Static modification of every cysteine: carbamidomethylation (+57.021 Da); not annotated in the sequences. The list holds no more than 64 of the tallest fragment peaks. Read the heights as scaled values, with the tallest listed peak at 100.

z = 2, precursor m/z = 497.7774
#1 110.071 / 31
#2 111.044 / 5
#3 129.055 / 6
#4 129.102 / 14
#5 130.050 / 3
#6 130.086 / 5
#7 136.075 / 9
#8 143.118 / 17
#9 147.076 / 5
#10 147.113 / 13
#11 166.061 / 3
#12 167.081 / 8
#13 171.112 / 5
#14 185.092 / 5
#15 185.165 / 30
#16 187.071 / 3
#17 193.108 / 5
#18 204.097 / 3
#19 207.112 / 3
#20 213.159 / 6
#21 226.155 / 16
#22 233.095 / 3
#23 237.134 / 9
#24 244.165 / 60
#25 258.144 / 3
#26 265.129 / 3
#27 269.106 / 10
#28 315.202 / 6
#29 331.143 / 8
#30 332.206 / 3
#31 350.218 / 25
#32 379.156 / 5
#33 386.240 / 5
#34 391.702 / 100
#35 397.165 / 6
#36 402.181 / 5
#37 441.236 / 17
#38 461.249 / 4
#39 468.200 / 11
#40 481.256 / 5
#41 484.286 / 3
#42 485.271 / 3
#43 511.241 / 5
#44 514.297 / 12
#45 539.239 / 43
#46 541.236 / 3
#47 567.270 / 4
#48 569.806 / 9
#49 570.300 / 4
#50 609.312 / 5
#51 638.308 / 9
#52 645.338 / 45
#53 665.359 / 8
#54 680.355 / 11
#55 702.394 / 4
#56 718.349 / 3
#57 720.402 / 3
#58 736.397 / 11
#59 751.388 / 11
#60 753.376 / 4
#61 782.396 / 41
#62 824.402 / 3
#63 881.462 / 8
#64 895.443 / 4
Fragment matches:
y1 +K: 147.11
y2 +P: 244.17
y3 +A: 315.20
y4 +A: 386.24
y5 +Q: 514.30
y6 +M: 645.34
y7 +H: 782.40
y7++: 391.70
y8 +V: 881.46
y8++: 441.24
b2 +IV: 213.16
b3 +H: 350.22
b4 +M: 481.26
b5 +Q: 609.31
b6 +A: 680.36
b7 +A: 751.39
y1-H2O: 129.10
y1-NH3: 130.09
y2-H2O: 226.16
b3-H2O: 332.21
a2: 185.17
internal VH: 237.13
internal HM: 269.11
internal MQA: 331.14
internal HMQ: 397.17
internal MQAA: 402.18
internal HMQA: 468.20
imm. H: 110.07
Plausible peptides:
1) IVHMQAAPK (near certain)
Modified residues: none; Chemical formula: C44H75N13O11S; Precursor error: -2.7 ppm; From protein: 11-beta-hydroxysteroid dehydrogenase 1 (HSD11B1, P28845); Residues: 230-238; Organism: Homo sapiens; Stretches of unproven order: none

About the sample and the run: The biological source of the sample is Homo sapiens. MS2 fragmentation method: HCD.